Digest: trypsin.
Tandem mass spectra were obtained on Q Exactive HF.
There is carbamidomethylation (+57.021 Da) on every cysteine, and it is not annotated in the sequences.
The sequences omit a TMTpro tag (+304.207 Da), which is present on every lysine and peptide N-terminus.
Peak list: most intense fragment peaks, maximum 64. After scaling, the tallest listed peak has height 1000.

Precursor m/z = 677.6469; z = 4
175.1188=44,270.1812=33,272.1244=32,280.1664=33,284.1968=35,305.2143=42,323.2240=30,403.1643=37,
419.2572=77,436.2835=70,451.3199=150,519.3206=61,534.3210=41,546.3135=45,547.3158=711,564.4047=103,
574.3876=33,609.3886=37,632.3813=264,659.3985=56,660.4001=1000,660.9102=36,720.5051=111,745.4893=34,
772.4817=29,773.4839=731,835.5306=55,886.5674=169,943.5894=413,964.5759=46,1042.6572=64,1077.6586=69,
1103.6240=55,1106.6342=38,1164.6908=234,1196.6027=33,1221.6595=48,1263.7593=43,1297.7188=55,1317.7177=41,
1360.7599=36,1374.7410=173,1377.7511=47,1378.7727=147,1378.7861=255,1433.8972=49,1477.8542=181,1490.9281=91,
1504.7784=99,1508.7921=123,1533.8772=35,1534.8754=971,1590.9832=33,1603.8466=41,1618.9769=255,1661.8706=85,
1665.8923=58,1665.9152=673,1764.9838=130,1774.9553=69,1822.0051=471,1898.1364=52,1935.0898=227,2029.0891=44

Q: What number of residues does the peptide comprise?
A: The peptide has 19 residues.

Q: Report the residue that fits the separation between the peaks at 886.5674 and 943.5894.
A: A difference of 57.0220 is observed; it matches glycine (G), residue mass 57.0215.

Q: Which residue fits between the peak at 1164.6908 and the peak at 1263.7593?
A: Peak-to-peak difference 99.0685; matches valine (V), residue mass 99.0684.

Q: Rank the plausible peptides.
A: NQLILGVMGVDVSLEDIKR
Match probability: 99%

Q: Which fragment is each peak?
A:
m/z 175.12: y1
m/z 270.18: int. LGV
m/z 272.12: int. GVD
m/z 284.20: int. ILG
m/z 305.21: whole tag
m/z 403.16: int. MGVD
m/z 419.26: b1
m/z 519.32: a2
m/z 547.32: b2
m/z 632.38: y8++
m/z 660.40: b3
m/z 720.51: y3
m/z 745.49: a4
m/z 773.48: b4
m/z 835.53: y4
m/z 886.57: b5
m/z 943.59: b6
m/z 964.58: y5
m/z 1042.66: b7
m/z 1077.66: y6
m/z 1164.69: y7
m/z 1263.76: y8
m/z 1378.79: y9
m/z 1477.85: y10
m/z 1534.88: y11
m/z 1665.92: y12
m/z 1764.98: y13
m/z 1822.01: y14
m/z 1935.09: y15